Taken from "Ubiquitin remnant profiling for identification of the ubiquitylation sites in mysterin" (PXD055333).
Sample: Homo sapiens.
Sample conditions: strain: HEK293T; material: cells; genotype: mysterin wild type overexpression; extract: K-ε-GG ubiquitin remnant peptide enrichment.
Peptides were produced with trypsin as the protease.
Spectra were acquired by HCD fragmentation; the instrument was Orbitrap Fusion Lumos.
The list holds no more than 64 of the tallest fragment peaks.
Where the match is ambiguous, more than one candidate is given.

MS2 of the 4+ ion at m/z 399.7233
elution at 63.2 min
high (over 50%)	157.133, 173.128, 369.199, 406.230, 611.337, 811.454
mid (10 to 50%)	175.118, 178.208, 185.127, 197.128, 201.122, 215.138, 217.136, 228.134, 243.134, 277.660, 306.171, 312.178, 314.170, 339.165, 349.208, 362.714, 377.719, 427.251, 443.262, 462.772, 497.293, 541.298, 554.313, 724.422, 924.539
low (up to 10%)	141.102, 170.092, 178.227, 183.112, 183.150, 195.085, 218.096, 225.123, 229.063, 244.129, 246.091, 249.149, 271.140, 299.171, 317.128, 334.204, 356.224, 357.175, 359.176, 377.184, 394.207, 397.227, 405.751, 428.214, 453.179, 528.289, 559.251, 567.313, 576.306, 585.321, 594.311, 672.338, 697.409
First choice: ALELNMLSLK(+114.04)GHR
Posterior probability: 99%
Mods: a diglycine remnant of ubiquitin on K10 | Chemical formula: C68H118N22O20S | Matched intensity: 78% | Taxon: Homo sapiens
Interpreted peaks: 157.133 = a2 | 173.128 = int(LS-CO) | 175.118 = y1 | 183.112 = int(LS-H2O) | 185.127 = b2 | 201.122 = int(LS) | 215.138 = int(LE-CO) | 218.096 = int(NM-CO) | 225.123 = int(LE-H2O) | 228.134 = int(LN) | 243.134 = int(LE) | 246.091 = int(NM) | 306.171 = y4^2 | 312.178 = y2 | 314.170 = b3 | 339.165 = int(ELN-H2O) | 357.175 = int(ELN) | 359.176 = int(LNM) | 362.714 = y5^2 | 369.199 = y3 | 397.227 = y6-H2O^2 | 406.230 = y6^2 | 427.251 = b4 | 443.262 = int(SLK(+114.04)) | 462.772 = y7^2 | 528.289 = y8^2 | 541.298 = b5 | 576.306 = y9-H2O^2 | 585.321 = y9^2 | 594.311 = y4-NH3 | 611.337 = y4 | 672.338 = b6 | 724.422 = y5 | 811.454 = y6 | 924.539 = y7